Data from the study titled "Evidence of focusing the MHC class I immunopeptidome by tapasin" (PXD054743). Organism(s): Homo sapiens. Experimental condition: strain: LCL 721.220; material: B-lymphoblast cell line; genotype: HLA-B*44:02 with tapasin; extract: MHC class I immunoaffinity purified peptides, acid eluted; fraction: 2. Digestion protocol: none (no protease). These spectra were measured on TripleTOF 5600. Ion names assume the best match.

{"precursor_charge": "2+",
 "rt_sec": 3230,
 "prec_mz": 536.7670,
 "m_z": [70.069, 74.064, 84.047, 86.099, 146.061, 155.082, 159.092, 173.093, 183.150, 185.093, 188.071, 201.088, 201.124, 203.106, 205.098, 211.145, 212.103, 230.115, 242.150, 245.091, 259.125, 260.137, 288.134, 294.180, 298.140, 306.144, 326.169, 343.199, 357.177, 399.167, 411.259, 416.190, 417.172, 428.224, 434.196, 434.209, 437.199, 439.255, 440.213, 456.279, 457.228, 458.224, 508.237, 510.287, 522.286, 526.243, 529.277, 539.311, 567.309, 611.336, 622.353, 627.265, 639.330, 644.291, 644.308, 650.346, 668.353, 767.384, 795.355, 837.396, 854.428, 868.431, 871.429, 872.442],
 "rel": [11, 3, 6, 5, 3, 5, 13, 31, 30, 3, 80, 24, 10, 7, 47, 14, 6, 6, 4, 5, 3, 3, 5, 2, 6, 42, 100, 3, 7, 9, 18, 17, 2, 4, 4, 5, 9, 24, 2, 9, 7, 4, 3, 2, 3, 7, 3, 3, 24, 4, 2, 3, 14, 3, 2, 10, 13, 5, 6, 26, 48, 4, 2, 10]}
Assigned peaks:
| m/z | ion |
|---|---|
| 86.099 | imm(L/I) |
| 159.092 | imm(W) |
| 173.093 | a2 |
| 201.088 | b2 |
| 205.098 | y1 |
| 288.134 | y2-18 |
| 298.140 | b3 |
| 306.144 | y2 |
| 326.169 | internal PID |
| 357.177 | internal DIQ |
| 416.190 | y3-18 |
| 417.172 | y3-17 |
| 434.209 | y3 |
| 439.255 | internal PIDI |
| 458.224 | internal DIQT |
| 508.237 | b5-18 |
| 526.243 | b5 |
| 529.277 | y4-18 |
| 567.309 | internal PIDIQ |
| 611.336 | a6 |
| 639.330 | b6 |
| 644.308 | y5-18 |
| 668.353 | internal PIDIQT |
| 767.384 | b7 |
| 854.428 | y7-18 |
| 868.431 | b8 |
| 872.442 | y7 |
Putative peptide: AEPIDIQTW (0.99)
Formula: C49H73N11O16
Theoretical neutral mass: 1071.5237 Da
Mass error: -3.9 ppm
Matched intensity: 59%
Cleavages seen: 6 of 8
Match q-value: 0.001
From protein: Acyl-CoA:lysophosphatidylglycerol acyltransferase 1 (LPGAT1, Q92604)
Residues: 262-270
Measured neutral mass: 1071.519 Da
Order not shown by the fragments: A1-E2, I4-D5